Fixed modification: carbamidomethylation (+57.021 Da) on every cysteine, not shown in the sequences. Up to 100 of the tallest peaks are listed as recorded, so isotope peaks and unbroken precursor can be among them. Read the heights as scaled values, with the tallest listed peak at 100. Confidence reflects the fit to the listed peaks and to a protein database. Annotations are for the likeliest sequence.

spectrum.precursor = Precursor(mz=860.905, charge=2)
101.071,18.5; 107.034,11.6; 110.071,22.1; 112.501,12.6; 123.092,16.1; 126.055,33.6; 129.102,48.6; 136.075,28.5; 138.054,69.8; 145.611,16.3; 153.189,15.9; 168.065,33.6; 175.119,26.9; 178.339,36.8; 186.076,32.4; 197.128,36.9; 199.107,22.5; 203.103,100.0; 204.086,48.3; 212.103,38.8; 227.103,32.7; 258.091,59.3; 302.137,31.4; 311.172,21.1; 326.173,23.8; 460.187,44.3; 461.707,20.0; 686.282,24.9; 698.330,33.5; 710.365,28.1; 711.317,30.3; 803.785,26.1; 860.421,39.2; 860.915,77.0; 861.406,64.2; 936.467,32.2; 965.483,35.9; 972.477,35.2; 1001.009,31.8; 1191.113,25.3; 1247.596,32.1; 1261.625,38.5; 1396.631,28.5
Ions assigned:
203.103 y2
460.187 y4
686.282 y6
698.330 y12 2+
197.128 b2
326.173 b3
711.317 b6
936.467 b8
1261.625 b11
710.365 int(PCQPKV)
101.071 imm(Q)
Likeliest peptide: VPEPCQPKVPEPCPS
Confidence: very high, 99%
PTMs: only the fixed ones | Formula: C74H117N19O24S2 | Intensity explained: 28% | Cleavages seen: 7 of 14 | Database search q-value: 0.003

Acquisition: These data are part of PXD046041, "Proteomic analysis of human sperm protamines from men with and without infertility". The sample comes from Homo sapiens. Recorded for this sample: material: sperm; extract: acid-extracted protamines, gel bands of protamine 1 and 2. Enzyme: trypsin. These spectra were measured on Orbitrap Fusion Lumos.